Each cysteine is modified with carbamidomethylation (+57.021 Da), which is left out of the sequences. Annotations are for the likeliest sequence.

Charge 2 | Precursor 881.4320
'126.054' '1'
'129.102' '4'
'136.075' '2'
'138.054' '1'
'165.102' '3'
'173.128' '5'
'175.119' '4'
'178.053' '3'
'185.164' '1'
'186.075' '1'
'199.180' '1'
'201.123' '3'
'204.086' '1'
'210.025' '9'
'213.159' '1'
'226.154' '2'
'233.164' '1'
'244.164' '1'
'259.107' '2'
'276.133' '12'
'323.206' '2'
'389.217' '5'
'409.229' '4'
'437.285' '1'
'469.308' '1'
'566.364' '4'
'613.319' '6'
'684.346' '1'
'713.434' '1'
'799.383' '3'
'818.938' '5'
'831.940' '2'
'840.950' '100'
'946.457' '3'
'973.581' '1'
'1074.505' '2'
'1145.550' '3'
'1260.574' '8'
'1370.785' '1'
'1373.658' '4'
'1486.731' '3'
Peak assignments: 175.119 [y1 +R] | 409.229 [y3 +PH] | 613.319 [y5 +GF] | 799.383 [y7 +AD] | 946.457 [y8 +F] | 1074.505 [y9 +Q] | 1145.550 [y10 +A] | 1260.574 [y11 +D] | 1373.658 [y12 +I] | 1486.731 [y13 +L] | 276.133 [b2 +FQ] | 389.217 [b3 +L] | 259.107 [b2-NH3]
Peptide: FQLIDAQFADGFPHR - 90%
Chemical formula: C82H116N22O22; Explained intensity: 27%; Organism: Mus musculus; Order not shown by the fragments: F1-Q2, A9-D10, G11-F12, P13-H14

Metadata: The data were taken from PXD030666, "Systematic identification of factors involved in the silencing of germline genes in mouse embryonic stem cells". Source species: Mus musculus. Conditions of this sample: material: embryonic stem cells; genotype: Usp7 knockout; treatment: anti-USP7 immunoprecipitation; extract: USP7 immunoprecipitate. Digestion protease: trypsin. The instrument was Q Exactive Plus.